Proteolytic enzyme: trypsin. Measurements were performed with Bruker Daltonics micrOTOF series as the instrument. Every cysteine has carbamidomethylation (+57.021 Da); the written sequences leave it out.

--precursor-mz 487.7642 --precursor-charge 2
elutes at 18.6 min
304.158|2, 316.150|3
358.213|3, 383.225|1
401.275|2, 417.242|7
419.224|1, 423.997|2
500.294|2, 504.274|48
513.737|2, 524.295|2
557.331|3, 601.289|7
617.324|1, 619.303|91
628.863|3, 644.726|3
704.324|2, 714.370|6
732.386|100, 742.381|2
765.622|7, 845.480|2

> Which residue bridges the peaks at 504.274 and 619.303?
Subtraction gives 115.029, which matches the residue mass of aspartate (D) (115.027).

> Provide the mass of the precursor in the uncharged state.
973.514 Da, i.e. (m/z − 1.00728) × 2.

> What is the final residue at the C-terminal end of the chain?
Arginine [R].

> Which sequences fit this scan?
EILDSIER (confident)

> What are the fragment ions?
304.158: y_2
417.242: y_3
504.274: y_4
619.303: y_5
732.386: y_6
845.480: y_7
601.289: y_5-H2O
714.370: y_6-H2O
316.150: LDS internal